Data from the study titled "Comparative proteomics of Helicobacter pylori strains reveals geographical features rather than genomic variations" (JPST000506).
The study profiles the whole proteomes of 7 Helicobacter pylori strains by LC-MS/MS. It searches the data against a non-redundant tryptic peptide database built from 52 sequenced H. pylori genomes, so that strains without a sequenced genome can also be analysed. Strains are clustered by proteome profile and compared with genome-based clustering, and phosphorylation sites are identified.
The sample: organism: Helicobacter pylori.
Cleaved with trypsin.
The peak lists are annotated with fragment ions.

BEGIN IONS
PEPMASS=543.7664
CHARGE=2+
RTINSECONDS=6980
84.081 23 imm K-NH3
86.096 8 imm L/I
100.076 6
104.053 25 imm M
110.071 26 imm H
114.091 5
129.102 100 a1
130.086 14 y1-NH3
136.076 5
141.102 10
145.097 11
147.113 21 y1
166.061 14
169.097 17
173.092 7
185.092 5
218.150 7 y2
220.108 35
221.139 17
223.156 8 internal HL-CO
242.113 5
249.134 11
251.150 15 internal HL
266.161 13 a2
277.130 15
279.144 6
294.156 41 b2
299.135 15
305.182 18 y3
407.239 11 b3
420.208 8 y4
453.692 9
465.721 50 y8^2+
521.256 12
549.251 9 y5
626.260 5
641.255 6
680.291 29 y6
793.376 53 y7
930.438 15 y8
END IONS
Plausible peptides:
1) (cam)-VHLMEDSAK, high, 85%
2) another sequence or form, very low, 15%
Calculated monoisotopic mass: 1085.5175 Da; Precursor error: +0.6 ppm; Share of listed intensity explained: 70%; Bond coverage: 8 of 8; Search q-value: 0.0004; Observed mass: 1085.518 Da